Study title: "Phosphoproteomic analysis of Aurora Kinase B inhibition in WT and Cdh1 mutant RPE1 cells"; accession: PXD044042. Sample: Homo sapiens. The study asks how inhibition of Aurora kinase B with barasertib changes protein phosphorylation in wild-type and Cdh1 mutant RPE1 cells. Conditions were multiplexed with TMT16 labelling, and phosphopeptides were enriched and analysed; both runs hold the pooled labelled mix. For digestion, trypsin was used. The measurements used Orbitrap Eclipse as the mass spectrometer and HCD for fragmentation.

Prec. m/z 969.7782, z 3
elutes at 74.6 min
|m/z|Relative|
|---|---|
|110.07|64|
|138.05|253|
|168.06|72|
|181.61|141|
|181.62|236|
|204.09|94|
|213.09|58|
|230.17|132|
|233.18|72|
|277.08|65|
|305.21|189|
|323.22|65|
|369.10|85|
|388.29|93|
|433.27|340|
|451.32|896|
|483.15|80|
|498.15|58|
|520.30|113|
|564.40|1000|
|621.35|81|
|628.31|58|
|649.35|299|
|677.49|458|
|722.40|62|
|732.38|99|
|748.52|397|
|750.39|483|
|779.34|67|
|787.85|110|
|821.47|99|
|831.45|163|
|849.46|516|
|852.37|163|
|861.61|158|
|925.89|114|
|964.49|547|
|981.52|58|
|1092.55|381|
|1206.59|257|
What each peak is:
y1+: 451.32
y2+: 564.40
y3+: 677.49
y4+: 748.52
y5+: 861.61
b1+: 433.27
b2+: 520.30
b3+: 649.35
b4+: 750.39
b5+: 849.46
b6+: 964.49
b7+: 1092.55
b8+: 1206.59
b4-H2O+: 732.38
b5-H2O+: 831.45
a3+: 621.35
a4+: 722.40
a5+: 821.47
internal EM[Oxidation]: 277.08
tag ion: 305.21
Peptide candidates: {"[TMTpro]-QSETVDQNS[Phospho]DS[Phospho]DEM[Oxidation]LAILK[TMTpro]": "99%"}
Mods: a TMTpro tag on the N-terminus, phosphorylation on S9, phosphorylation on S11, oxidation on M14 and a TMTpro tag on K19; Explained intensity: 76%; Cleavages seen: 13 of 18; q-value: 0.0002; Protein: Transcriptional regulator ATRX (ATRX, P46100); Position in protein: 721-739; Species: Homo sapiens; Residues the ladder does not order: S9-M14